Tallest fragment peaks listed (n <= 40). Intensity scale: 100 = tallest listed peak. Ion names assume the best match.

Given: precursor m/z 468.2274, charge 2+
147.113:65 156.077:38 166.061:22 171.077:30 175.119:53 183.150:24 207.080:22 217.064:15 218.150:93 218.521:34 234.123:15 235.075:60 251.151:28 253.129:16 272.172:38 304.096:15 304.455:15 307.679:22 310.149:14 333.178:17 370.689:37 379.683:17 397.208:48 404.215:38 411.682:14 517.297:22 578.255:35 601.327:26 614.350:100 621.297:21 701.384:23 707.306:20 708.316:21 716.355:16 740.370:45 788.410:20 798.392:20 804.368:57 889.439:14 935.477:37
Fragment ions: 614.350 = y6, 218.150 = y2, 147.113 = y1, 235.075 = b2, 397.208 = internal PLAD, 404.215 = y4, 171.077 = b2-CH4SO, 701.384 = y7, 517.297 = y5, 207.080 = a2, 307.679 = y6²⁺, 788.410 = y8, 333.178 = y3, 217.064 = b2-H2O, 304.096 = b3-H2O
Putative peptide: M(+15.99)SSPLADAK, firm
PTMs: oxidation on M1; Elemental formula: C38H66N10O15S; Theoretical neutral mass: 934.4430 Da; Error: -2.9 ppm; Backbone bonds with an ion: 8 of 8; Source protein: Nuclear pore complex protein Nup153 (NUP153, P49790); Location: 318-326; Organism: Homo sapiens; Measured neutral mass: 934.440 Da; Residues whose order the peaks leave open: none

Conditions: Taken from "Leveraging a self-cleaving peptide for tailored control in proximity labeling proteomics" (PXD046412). Source organism: Homo sapiens. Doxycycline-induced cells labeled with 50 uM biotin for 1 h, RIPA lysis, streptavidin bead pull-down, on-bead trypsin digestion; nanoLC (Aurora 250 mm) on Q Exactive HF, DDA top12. Recorded for this sample: material: cells; extract: streptavidin pull-down of biotinylated proteins. Protein digestion was performed with trypsin. The experiment used Q Exactive HF as its mass spectrometer. Charge deconvolution was applied to those fragments whose charge was readable.